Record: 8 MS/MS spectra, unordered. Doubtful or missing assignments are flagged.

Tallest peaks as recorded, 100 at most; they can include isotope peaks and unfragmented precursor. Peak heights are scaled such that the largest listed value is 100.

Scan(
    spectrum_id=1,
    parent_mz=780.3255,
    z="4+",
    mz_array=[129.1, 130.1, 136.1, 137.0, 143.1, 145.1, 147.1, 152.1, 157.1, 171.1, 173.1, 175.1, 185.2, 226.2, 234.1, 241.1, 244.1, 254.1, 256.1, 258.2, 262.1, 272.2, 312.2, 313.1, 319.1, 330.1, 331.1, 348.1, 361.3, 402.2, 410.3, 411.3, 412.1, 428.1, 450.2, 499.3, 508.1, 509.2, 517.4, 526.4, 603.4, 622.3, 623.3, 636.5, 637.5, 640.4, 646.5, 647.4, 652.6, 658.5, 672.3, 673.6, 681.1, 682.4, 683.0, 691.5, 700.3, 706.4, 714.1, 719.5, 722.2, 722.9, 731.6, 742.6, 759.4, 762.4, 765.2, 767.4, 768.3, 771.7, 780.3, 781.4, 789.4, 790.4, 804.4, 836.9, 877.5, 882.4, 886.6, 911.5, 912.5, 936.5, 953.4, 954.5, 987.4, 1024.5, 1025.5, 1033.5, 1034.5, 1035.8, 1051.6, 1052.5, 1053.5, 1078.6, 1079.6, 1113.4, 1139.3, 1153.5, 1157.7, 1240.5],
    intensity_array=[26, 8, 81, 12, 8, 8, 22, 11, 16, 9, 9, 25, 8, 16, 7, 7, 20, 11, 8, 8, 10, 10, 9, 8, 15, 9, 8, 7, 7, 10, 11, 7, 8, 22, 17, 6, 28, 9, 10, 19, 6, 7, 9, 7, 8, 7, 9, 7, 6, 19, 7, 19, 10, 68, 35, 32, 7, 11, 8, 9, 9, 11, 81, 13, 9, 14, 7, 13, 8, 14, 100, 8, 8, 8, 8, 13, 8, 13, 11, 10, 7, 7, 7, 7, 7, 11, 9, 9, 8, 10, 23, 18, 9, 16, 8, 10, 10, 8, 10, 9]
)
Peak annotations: 147.1 -> y1 +K | 319.1 -> y3 +GD | 767.4 -> y7 | 882.4 -> y8 +D | 953.4 -> y9 +A | 1024.5 -> y10 +A | 1153.5 -> y11 +E | 1240.5 -> y12 +S | 836.9 -> y16++ | 886.6 -> y17++ +V | 1078.6 -> y21++ | 175.1 -> b2 +SS | 622.3 -> b7 | 129.1 -> y1-H2O | 157.1 -> b2-H2O | 234.1 -> a3 | 244.1 -> b3-H2O or y2-H2O | 262.1 -> y2 or b3 | 450.2 -> y4 or b5 | 1025.5 -> y10 iso1
Shortlist: {"SSSSTTASSS[+79.9663]PSTVVHSAHSEAADSTEMGDK": "45%", "SSSSTTAS[+79.9663]SSPSTVVHSAHSEAADSTEMGDK": "10%", "SSS[+79.9663]STTASSSPSTVVHSAHSEAADSTEMGDK": "5%", "SSSS[+79.9663]TTASSSPSTVVHSAHSEAADSTEMGDK": "5%", "another sequence or form": "35%"}
The fragments leave the site open.
Measured neutral mass: 3117.273 Da

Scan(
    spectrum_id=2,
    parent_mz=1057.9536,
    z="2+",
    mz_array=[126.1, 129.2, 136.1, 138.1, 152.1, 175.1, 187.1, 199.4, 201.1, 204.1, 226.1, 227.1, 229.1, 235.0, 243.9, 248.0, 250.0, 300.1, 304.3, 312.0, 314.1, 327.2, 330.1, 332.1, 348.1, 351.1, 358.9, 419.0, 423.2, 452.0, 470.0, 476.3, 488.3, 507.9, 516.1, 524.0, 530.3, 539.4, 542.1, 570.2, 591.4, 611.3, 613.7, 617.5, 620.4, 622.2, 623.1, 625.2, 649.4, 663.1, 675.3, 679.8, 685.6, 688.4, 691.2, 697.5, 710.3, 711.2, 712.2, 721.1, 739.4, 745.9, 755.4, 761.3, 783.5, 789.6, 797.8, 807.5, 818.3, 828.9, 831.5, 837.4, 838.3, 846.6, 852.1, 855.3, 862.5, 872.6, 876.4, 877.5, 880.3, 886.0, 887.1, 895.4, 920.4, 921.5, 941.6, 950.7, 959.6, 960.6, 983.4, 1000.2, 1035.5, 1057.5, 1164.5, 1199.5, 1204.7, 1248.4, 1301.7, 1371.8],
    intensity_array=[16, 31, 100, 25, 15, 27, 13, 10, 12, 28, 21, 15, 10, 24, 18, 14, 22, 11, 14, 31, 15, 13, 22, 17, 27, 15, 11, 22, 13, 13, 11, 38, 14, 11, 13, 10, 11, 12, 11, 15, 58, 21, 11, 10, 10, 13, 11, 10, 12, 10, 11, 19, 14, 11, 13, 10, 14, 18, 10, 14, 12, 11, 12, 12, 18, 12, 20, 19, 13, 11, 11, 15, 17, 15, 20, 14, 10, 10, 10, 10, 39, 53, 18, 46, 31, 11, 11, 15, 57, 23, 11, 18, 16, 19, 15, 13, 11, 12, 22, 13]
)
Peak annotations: 175.1 -> y1 +R | 476.3 -> y4 +LST | 591.4 -> y5 +D | 807.5 -> y7 +TD | 920.4 -> y8 +L | 1035.5 -> y9 +D | 1164.5 -> y10 +E | 1301.7 -> y11 +H | 895.4 -> y15++ | 229.1 -> b2 +VE | 423.2 -> b4 +PP | 959.6 -> y17-H3PO4++ | 201.1 -> a2 | 921.5 -> y8 iso1
Shortlist: {"VEPPHS[+79.9663]SHEDLTDDLSTR": "50%", "VEPPHSS[+79.9663]HEDLTDDLSTR": "45%"}
The fragments leave the site open.
Protein: Transmembrane protein 94 (Tmem94, Q7TSH8)
Measured neutral mass: 2113.893 Da

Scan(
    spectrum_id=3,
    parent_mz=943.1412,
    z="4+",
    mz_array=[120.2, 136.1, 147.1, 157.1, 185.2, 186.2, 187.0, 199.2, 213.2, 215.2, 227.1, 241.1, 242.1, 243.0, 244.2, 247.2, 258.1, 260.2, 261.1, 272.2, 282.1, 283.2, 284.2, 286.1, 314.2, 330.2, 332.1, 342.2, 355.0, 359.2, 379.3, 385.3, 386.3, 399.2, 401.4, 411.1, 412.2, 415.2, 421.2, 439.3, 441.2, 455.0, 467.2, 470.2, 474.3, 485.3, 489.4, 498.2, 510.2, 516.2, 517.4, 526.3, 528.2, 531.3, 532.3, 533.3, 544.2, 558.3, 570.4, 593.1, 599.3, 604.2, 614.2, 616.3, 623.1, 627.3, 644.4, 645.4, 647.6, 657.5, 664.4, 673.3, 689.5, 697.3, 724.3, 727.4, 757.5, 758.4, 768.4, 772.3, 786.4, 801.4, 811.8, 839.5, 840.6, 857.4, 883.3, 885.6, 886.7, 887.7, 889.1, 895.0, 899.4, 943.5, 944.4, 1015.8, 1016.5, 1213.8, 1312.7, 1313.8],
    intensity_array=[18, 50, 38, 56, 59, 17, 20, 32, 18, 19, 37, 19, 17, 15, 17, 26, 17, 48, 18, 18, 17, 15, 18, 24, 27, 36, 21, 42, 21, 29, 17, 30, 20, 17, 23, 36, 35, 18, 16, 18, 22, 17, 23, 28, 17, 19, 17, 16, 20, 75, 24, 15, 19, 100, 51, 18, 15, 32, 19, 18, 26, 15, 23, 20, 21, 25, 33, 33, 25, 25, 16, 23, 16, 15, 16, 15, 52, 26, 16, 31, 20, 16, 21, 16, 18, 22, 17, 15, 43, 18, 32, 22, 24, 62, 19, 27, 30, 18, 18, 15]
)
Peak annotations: 147.1 -> y1 +K | 260.2 -> y2 +L | 359.2 -> y3 +V | 474.3 -> y4 +D | 531.3 -> y5 +G | 644.4 -> y6 +L | 757.5 -> y7 +L | 379.3 -> y7++ | 886.7 -> y8 +E | 185.2 -> b2 +AL | 314.2 -> b3 +E | 485.3 -> b5 +NG | 614.2 -> b6 +E | 1312.7 -> y12-H3PO4 | 895.0 -> y16-H3PO4++ | 411.1 -> b4-NH3 | 467.2 -> b5-H2O | 157.1 -> a2 | 286.1 -> a3 | 120.2 -> immonium F | 758.4 -> y7 iso1 | 887.7 -> y8 iso1 | 1313.8 -> y12-H3PO4 iso1
Shortlist: {"ALENGEADEPS[+79.9663]FSDPEDFVDDVS[+79.9663]EEELLGDVLK": "45%", "ALENGEADEPSFS[+79.9663]DPEDFVDDVS[+79.9663]EEELLGDVLK": "35%", "ALENGEADEPS[+79.9663]FS[+79.9663]DPEDFVDDVSEEELLGDVLK": "15%"}
The fragments leave the site open.
Protein: Eukaryotic translation initiation factor 3 subunit B (Eif3b, Q8JZQ9)
Measured neutral mass: 3768.536 Da

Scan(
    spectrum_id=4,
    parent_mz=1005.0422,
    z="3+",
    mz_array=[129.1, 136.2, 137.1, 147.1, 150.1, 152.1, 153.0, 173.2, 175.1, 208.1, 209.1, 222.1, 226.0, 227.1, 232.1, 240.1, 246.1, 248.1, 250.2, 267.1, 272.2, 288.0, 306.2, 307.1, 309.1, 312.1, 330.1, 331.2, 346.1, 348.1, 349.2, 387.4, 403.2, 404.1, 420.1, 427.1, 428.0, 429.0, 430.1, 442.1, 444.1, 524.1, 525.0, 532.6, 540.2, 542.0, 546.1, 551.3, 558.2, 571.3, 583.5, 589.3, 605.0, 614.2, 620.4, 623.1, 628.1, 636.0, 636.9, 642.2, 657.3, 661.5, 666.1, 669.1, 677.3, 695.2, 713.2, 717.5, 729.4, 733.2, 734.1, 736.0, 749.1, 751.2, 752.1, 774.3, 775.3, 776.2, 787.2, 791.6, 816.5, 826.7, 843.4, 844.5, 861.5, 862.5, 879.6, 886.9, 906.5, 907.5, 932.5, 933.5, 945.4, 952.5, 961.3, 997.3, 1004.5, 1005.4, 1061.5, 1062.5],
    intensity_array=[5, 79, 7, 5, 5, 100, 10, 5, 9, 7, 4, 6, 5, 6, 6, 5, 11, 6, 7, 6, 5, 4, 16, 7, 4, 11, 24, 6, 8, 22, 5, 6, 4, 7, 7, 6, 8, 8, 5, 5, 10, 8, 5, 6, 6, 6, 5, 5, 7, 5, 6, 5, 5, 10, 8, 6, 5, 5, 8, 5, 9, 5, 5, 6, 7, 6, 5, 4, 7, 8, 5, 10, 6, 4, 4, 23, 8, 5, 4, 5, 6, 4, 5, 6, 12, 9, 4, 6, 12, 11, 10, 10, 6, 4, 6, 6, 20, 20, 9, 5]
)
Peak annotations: 175.1 -> y1 +R | 152.1 -> y2++ +Q | 620.4 -> y5 +SET | 677.3 -> y6 +G | 774.3 -> y7 +P | 861.5 -> y8 +S | 932.5 -> y9 +A | 1061.5 -> y10 +E | 267.1 -> b2 +HE | 945.4 -> b8-H3PO4 | 136.2 -> immonium Y | 775.3 -> y7 iso1 | 1062.5 -> y10 iso1
Shortlist: {"HEYDDS[+79.9663]SEEQSAEDSYEASPGSETQR": "30%", "HEYDDSSEEQSAEDS[+79.9663]YEASPGSETQR": "20%", "HEYDDSS[+79.9663]EEQSAEDSYEASPGSETQR": "20%", "HEYDDSSEEQSAEDSY[+79.9663]EASPGSETQR": "15%", "another sequence or form": "15%"}
The fragments leave the site open.
Protein: RNA-binding protein 10 (Rbm10, Q99KG3)
Measured neutral mass: 3012.105 Da

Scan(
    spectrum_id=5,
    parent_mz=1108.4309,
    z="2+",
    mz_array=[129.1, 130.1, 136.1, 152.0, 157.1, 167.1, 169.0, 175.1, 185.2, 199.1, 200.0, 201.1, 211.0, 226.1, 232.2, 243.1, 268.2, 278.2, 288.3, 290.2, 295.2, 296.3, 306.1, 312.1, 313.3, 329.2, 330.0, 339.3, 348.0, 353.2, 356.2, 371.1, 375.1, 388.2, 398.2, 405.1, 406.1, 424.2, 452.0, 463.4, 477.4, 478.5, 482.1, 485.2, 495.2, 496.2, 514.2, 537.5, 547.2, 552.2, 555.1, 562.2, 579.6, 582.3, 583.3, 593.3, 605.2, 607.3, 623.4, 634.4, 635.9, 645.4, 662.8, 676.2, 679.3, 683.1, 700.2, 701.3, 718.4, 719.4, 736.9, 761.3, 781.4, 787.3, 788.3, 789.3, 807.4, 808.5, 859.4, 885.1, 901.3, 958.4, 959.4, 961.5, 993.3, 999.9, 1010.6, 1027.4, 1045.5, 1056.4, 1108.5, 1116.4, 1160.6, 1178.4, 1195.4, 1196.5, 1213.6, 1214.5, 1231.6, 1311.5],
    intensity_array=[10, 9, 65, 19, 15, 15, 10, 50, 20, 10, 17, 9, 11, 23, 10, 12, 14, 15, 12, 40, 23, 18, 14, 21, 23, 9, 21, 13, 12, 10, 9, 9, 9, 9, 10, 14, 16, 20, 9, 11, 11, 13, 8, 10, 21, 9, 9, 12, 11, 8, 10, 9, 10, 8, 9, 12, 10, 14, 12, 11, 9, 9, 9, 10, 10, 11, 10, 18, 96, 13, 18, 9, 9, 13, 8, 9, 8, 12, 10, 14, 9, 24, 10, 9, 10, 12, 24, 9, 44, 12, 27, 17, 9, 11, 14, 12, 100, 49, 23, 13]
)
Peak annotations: 175.1 -> y1 +R | 290.2 -> y2 +D | 405.1 -> y3 +D | 718.4 -> y6 +PSE | 1056.4 -> y9 +GNS[+79.9663] | 1214.5 -> y11 +AS | 1311.5 -> y12 +P | 185.2 -> b2 +LA | 313.3 -> b4 +AG | 1160.6 -> b12 | 388.2 -> y3-NH3 | 958.4 -> y9-H3PO4 | 1045.5 -> y10-H3PO4 | 1116.4 -> y11-H3PO4 | 1213.6 -> y12-H3PO4 | 167.1 -> b2-H2O | 295.2 -> b4-H2O | 582.3 -> b7-H3PO4 | 679.3 -> b8-H3PO4 | 807.4 -> b9-H3PO4 | 157.1 -> a2 or y1-H2O | 719.4 -> y6 iso1 | 959.4 -> y9-H3PO4 iso1
Shortlist: {"LAAGAES[+79.9663]PQPASGNS[+79.9663]PSEDDR": "95%"}
Chemical formula: C82H132N26O42P2
Intensity explained: 38%
Protein: Protein kinase C epsilon type (Prkce, P16054)
Measured neutral mass: 2214.847 Da

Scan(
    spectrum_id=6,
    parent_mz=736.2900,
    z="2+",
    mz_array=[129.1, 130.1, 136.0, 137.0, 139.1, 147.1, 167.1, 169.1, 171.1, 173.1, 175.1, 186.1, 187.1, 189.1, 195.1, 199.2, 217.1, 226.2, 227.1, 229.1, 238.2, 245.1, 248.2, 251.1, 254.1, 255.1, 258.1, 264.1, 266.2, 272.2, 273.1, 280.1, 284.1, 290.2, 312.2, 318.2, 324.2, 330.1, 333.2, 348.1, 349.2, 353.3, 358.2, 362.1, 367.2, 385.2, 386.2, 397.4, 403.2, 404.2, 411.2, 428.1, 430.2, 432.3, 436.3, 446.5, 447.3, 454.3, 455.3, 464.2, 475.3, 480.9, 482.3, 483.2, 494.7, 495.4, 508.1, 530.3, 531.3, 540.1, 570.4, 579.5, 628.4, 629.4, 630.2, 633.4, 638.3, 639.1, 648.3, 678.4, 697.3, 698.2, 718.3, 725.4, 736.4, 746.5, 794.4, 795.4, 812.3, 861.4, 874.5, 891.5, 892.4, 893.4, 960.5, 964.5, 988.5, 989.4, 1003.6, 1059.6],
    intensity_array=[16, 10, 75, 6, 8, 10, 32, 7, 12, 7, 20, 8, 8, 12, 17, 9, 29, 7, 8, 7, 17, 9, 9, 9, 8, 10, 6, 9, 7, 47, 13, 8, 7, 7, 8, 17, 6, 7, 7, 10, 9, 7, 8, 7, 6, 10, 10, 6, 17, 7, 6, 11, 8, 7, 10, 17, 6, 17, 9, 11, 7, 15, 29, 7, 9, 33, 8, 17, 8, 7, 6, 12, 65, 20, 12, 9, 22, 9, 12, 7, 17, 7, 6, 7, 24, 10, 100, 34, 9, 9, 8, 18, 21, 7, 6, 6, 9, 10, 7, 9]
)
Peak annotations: 175.1 -> y1 +R | 272.2 -> y2 +P | 403.2 -> y3 +M | 531.3 -> y4 +Q | 628.4 -> y5 +P | 795.4 -> y6 +S[+79.9663] | 892.4 -> y7 +P | 989.4 -> y8 +P | 495.4 -> y8++ | 217.1 -> b2 +TD | 483.2 -> b4 +VS[+79.9663] | 254.1 -> y2-H2O | 697.3 -> y6-H3PO4 | 794.4 -> y7-H3PO4 | 874.5 -> y7-H2O | 891.5 -> y8-H3PO4 | 482.3 -> b5-H3PO4 | 189.1 -> a2 | 385.2 -> b4-H3PO4 or y3-H2O | 629.4 -> y5 iso1 | 698.2 -> y6-H3PO4 iso1 | 893.4 -> y7 iso1
Shortlist: {"TDVS[+79.9663]PPS[+79.9663]PQMPR": "98%"}
Chemical formula: C55H92N16O25P2S
Intensity explained: 39%
Protein: Calmodulin-regulated spectrin-associated protein 1 (Camsap1, A2AHC3)
Measured neutral mass: 1470.565 Da

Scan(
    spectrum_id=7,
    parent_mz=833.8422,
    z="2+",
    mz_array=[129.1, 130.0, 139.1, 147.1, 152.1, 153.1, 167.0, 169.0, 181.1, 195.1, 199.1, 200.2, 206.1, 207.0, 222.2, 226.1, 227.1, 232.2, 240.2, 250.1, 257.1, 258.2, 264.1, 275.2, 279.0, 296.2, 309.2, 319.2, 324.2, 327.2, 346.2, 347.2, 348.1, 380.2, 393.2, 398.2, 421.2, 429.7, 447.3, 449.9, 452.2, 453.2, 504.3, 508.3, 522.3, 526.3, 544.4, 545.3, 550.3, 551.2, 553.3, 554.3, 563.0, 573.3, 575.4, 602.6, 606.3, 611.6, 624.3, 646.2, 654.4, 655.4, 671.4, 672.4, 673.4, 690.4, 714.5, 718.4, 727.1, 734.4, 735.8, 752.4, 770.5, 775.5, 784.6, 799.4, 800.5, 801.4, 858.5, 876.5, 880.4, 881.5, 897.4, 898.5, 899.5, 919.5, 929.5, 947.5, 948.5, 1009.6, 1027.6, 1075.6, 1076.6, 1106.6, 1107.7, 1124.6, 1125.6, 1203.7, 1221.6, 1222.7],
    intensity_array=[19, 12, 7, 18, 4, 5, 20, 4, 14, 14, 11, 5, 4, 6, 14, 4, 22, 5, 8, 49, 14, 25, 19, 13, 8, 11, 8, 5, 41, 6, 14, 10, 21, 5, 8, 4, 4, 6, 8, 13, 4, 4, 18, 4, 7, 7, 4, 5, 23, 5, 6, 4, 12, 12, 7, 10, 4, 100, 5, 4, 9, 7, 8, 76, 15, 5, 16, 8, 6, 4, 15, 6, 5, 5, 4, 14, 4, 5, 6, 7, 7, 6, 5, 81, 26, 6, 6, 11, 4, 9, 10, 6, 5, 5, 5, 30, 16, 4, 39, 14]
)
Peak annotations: nothing assigned
Shortlist: unassigned
Measured neutral mass: 1665.670 Da

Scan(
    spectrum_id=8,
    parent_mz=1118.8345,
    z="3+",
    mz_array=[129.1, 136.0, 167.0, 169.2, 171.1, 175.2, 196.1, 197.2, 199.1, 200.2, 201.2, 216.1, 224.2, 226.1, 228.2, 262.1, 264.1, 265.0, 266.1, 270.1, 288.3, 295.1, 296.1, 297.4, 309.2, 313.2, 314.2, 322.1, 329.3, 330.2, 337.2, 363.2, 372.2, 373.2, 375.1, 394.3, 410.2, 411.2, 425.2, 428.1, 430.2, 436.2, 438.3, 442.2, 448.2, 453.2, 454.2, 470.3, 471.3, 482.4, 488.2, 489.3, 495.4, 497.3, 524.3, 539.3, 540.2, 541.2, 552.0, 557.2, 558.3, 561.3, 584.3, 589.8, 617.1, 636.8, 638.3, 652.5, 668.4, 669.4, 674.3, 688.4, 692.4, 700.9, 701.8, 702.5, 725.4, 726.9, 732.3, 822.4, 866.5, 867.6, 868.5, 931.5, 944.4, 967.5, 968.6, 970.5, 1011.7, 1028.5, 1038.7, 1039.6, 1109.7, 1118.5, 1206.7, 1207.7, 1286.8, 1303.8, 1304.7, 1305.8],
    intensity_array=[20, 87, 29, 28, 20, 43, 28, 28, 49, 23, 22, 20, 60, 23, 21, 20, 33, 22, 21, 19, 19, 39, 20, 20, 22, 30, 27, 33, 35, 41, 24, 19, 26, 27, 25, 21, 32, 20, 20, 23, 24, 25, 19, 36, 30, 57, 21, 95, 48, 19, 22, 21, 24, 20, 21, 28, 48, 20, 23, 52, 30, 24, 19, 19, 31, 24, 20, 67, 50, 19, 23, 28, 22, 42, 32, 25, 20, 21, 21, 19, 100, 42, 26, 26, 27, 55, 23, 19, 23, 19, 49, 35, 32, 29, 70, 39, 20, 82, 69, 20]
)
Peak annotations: nothing assigned
Shortlist: not identified
Measured neutral mass: 3353.482 Da

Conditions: The sample analysed here came from Mus musculus. Acquisition was done on Orbitrap Fusion Lumos. MS2 resolution: low (0.5 m/z tolerance).